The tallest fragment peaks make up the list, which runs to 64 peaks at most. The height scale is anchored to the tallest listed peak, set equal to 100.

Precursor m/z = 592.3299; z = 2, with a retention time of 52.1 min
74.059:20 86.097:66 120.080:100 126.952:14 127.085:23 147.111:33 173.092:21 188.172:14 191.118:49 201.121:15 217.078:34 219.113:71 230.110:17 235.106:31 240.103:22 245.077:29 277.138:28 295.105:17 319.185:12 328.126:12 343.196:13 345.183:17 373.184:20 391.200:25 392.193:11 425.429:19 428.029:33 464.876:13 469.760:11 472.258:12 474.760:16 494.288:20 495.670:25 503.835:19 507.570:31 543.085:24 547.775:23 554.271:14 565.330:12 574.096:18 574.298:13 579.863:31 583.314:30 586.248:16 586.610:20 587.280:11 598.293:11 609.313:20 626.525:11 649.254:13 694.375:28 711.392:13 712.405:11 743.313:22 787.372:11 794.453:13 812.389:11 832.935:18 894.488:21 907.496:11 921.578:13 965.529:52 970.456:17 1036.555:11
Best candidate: FAATVEPAHLK
Reliability: 98%
Formula: C55H86N14O15
Explained intensity: 41%
Cleavages seen: 7 of 10
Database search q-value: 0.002
Neutral mass: 1182.645 Da
Peak annotations: y1+ +K 147.11; y5+ 565.33; y6+ +E 694.38; y8+ +TV 894.49; y9+ +A 965.53; y10+ +A 1036.56; b2+ +FA 219.11; b4+ +AT 391.20; y9-NH3++ 474.76; b4-H2O+ 373.18; b5-H2O+ 472.26; a2+ 191.12; precursor-H2O++ 583.31; internal AATV 343.20; imm(T) 74.06; imm(L/I) 86.10; imm(F) 120.08

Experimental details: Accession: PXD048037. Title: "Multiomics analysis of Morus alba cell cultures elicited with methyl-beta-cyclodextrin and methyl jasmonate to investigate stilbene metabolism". Sample: Morus alba. Sample details: material: suspension culture cells; extract: total protein, phenol extraction, tryptic digest; time: 24 h. Proteins were proteolysed with trypsin. Peptides were fragmented with CID and the spectra were recorded on 6550 iFunnel Q-TOF LC/MS.